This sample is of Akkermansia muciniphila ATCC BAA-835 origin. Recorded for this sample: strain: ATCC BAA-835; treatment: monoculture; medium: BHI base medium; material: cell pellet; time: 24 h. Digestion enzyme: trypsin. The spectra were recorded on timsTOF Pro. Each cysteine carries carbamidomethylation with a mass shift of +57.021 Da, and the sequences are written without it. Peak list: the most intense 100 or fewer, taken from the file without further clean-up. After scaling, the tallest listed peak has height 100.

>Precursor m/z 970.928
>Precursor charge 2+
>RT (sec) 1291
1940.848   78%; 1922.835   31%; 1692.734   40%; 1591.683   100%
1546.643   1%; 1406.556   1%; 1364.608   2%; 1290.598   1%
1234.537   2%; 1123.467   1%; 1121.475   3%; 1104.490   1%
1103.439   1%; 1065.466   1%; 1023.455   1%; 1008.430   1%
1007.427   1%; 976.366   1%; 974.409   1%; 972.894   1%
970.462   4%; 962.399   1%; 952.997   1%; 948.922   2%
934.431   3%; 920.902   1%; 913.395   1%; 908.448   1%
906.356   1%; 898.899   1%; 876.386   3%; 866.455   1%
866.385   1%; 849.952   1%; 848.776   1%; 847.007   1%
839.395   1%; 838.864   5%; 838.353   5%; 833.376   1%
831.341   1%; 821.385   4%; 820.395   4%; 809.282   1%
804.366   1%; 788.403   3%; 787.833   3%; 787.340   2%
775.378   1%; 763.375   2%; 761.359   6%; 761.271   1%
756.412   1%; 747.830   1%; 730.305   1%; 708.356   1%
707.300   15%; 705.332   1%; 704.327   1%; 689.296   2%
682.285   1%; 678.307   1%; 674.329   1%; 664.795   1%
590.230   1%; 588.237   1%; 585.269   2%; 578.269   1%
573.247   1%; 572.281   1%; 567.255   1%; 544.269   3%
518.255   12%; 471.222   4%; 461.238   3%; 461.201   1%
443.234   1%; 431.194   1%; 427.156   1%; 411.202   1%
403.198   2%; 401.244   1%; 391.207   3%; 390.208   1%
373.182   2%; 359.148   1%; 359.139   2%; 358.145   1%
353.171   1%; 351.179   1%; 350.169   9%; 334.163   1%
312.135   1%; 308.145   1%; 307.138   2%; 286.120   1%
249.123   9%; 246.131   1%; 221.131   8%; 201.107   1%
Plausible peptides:
#1 TFTPMELNMDGWGANEK (99%)
Molecular formula: C84H125N21O28S2
Theoretical neutral mass: 1939.8444 Da
Intensity explained: 71%
Source protein: Glycoside hydrolase family 31 (Amuc_1008, B2UQU9)
Protein positions: 526-542
Species: Akkermansia muciniphila
Fragment assignments:
461.238  y4
518.255  y5
704.327  y6
761.359  y7
876.386  y8
1007.427  y9
1121.475  y10
1234.537  y11
747.830  y13++
1591.683  y14
1692.734  y15
249.123  b2
350.169  b3
578.269  b5
707.300  b6
820.395  b7
934.431  b8
1065.466  b9
1103.439  y10-H2O
787.340  y14-H2O++
787.833  y14-NH3++
838.353  y15-NH3++
689.296  b6-H2O
1406.556  b12-NH3
221.131  a2
962.399  p-NH3++
1940.848  p
358.145  int PME
585.269  int PMELN
1008.430  y9 isotope